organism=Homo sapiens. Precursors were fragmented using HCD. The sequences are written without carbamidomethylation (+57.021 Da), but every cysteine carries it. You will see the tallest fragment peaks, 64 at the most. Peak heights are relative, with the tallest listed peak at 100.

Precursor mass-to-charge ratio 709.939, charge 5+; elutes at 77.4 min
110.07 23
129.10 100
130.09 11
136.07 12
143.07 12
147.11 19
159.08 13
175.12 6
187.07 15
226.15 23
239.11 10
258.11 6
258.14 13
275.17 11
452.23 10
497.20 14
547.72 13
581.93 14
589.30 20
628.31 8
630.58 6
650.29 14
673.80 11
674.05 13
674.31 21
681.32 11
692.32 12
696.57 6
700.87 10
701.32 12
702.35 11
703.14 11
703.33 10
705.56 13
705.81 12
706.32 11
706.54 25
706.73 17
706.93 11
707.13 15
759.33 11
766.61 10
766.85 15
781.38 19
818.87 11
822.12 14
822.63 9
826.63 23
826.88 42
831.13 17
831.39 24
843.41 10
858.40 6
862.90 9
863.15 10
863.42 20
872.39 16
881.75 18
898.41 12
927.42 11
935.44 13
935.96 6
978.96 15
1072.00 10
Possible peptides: {"PKQEPWHGEN[+0.9840]AKGESGQSTNREQDLLSHEQK": "moderate", "PKQEPWHGENAKGESGQSTN[+0.9840]REQDLLSHEQK": "very weak", "PKQ[+0.9840]EPWHGENAKGESGQSTNREQDLLSHEQK": "very weak", "PKQEPWHGENAKGESGQSTNREQ[+0.9840]DLLSHEQK": "very weak"}
Too few site-determining ions to place the modification firmly.
Labelled peaks (best match): {"y1-H2O": 129.10, "prec-NH3^5": 706.54, "immonium H": 110.07, "b2": 226.15, "y1": 147.11, "y21+++": 781.38, "y24+++": 881.75, "prec-NH3^5 isotope": 706.73, "prec-NH3^5 3rd isotope": 707.13, "y17++": 978.96, "b18+++": 650.29, "y16++": 935.44, "y2-NH3": 258.14, "y25+++": 927.42, "y1-NH3": 130.09, "prec-NH3^5 2nd isotope": 706.93, "y2": 275.17, "y19++": 1072.00, "b7++": 452.23, "y5": 628.31, "b16-H2O++": 858.40}